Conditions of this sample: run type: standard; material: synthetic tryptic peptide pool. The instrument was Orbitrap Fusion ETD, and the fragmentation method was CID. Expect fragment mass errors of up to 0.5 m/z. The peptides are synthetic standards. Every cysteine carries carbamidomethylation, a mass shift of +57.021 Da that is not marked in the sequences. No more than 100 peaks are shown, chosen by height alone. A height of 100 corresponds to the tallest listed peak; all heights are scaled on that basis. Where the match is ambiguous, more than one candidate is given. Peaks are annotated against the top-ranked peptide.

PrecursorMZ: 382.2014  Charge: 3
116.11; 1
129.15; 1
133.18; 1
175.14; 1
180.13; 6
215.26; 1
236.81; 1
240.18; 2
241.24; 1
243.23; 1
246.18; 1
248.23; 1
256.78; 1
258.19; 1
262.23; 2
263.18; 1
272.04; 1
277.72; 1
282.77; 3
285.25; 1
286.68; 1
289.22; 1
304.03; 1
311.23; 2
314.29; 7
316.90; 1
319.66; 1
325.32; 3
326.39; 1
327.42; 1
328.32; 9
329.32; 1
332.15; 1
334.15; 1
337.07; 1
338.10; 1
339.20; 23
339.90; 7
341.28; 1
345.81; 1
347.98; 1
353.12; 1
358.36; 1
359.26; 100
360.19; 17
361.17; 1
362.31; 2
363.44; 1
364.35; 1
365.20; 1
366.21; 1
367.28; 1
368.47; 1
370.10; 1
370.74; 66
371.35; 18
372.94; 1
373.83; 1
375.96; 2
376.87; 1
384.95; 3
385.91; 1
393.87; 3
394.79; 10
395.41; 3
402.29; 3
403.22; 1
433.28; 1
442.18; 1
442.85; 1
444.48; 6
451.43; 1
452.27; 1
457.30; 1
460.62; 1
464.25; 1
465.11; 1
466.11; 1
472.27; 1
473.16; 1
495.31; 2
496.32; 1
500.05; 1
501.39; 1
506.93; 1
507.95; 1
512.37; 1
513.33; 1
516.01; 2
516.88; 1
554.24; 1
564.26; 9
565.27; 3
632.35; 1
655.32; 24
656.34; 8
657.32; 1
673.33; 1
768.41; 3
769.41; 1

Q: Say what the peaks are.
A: 359.26 -> y(3)+, 180.13 -> y(3)++, 394.79 -> y(6)++, 444.48 -> y(7)++, 393.87 -> b(6)++, 655.32 -> b(5)-H2O+, 328.32 -> b(5)-H2O++, 768.41 -> b(6)-H2O+, 339.20 -> b(3)-H2O+ or y(8)+++, 360.19 -> y(3)+ isotope, 656.34 -> b(5)-H2O+ isotope, 769.41 -> b(6)-H2O+ isotope

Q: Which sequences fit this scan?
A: EQVRCIPSR
P(correct): 0.99

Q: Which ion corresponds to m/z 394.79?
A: m/z 394.79 is labelled y(6)++, which refers to the last 6 residues (RCIPSR), charge 2+.

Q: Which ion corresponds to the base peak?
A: m/z 359.26 corresponds to y(3)+, i.e. the last 3 residues (PSR), charge 1+.

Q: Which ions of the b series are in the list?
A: b6.

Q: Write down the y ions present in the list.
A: y3, y6 and y7.